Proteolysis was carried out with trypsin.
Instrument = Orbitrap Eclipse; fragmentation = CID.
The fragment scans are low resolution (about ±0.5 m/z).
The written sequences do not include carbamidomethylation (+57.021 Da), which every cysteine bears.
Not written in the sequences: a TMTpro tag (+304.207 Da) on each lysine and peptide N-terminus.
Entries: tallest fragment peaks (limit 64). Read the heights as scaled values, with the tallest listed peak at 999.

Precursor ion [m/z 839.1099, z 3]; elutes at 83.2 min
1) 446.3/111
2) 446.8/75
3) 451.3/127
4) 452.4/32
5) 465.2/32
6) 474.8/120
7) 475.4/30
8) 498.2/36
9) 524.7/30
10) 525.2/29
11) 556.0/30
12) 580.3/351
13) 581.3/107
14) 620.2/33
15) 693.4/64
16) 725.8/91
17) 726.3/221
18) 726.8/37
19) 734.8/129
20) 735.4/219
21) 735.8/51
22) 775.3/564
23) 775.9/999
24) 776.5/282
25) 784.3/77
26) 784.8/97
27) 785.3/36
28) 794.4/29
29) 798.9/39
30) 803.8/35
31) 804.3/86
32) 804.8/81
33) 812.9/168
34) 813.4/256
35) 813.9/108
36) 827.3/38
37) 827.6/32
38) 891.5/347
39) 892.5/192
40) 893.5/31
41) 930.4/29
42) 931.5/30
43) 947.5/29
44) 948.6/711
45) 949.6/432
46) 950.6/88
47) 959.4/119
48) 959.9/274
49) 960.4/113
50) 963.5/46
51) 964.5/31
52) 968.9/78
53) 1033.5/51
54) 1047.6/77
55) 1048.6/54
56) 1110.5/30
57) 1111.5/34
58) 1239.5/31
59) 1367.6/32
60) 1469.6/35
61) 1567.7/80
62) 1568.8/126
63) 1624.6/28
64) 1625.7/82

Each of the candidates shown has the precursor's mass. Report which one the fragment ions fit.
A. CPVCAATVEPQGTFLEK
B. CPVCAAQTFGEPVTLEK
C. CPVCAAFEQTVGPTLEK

The answer is C.

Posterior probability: 0.99
Assignments: [(451.3, "y(1)"), (580.3, "y(2)"), (693.4, "y(3)"), (794.4, "y(4)"), (891.5, "y(5)"), (446.3, "y(5)++"), (948.6, "y(6)"), (474.8, "y(6)++"), (1047.6, "y(7)"), (465.2, "b(1)"), (963.5, "b(6)"), (1110.5, "b(7)"), (1239.5, "b(8)"), (620.2, "b(8)++"), (1367.6, "b(9)"), (734.8, "b(10)++"), (1567.7, "b(11)"), (784.8, "b(11)++"), (1624.6, "b(12)"), (813.4, "b(12)++"), (931.5, "y(6)-NH3"), (725.8, "b(10)-H2O++"), (775.9, "b(11)-H2O++"), (959.4, "b(15)-H2O++"), (452.4, "y(1) 13C"), (581.3, "y(2) 13C"), (892.5, "y(5) 13C"), (949.6, "y(6) 13C"), (964.5, "b(6) 13C"), (1048.6, "y(7) 13C")]